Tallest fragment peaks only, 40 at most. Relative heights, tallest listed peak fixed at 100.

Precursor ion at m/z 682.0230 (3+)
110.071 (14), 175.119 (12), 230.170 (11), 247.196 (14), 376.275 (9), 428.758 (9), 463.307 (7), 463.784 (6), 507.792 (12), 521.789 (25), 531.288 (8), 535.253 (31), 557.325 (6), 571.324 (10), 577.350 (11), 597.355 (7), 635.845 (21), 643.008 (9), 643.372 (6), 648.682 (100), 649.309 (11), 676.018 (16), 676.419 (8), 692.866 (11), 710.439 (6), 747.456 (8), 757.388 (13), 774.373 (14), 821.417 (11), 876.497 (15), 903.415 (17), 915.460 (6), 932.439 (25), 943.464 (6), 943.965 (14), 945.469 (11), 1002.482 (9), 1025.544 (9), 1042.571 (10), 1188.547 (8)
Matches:
1. [+229.1629]-VRELEGEVENEQK[+100.0160]R 90%
Modifications: a TMT 6/10/11-plex tag on the N-terminus and succinylation on K13
Chemical formula: C82[13C]4H143N24[15N]O32
Matched intensity: 41%
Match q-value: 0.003
Stretches of unproven order: V1-E5, G6-E7
Annotated peaks:
110.071 14 unassigned
175.119 12 y(1)
230.170 11 tag ion
247.196 14 unassigned
376.275 9 unassigned
428.758 9 b(5)++
463.307 7 unassigned
463.784 6 unassigned
507.792 12 unassigned
521.789 25 b(7)++
531.288 8 y(3)
535.253 31 unassigned
557.325 6 unassigned
571.324 10 b(8)++
577.350 11 unassigned
597.355 7 b(3)-NH3
635.845 21 b(9)++
643.008 9 unassigned
643.372 6 unassigned
648.682 100 unassigned
649.309 11 unassigned
676.018 16 parent-H2O+++
676.419 8 unassigned
692.866 11 b(10)++
710.439 6 b(4)-NH3
747.456 8 unassigned
757.388 13 b(11)++
774.373 14 y(5)
821.417 11 b(12)++
876.497 15 unassigned
903.415 17 y(6)
915.460 6 unassigned
932.439 25 unassigned
943.464 6 unassigned
943.965 14 unassigned
945.469 11 unassigned
1002.482 9 y(7)
1025.544 9 b(7)-NH3
1042.571 10 b(7)
1188.547 8 y(9)

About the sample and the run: This sample is of Mus musculus origin. Experimental condition: strain: C57BL/6J; material: quadriceps muscle; extract: TiO2 phosphopeptide enrichment (acetyl-lysine flow-through); sex: female; mixed groups: young, aged, aged + Corylin, pooled reference. The peptides result from digestion with trypsin. Analysis was carried out on Orbitrap Fusion Lumos.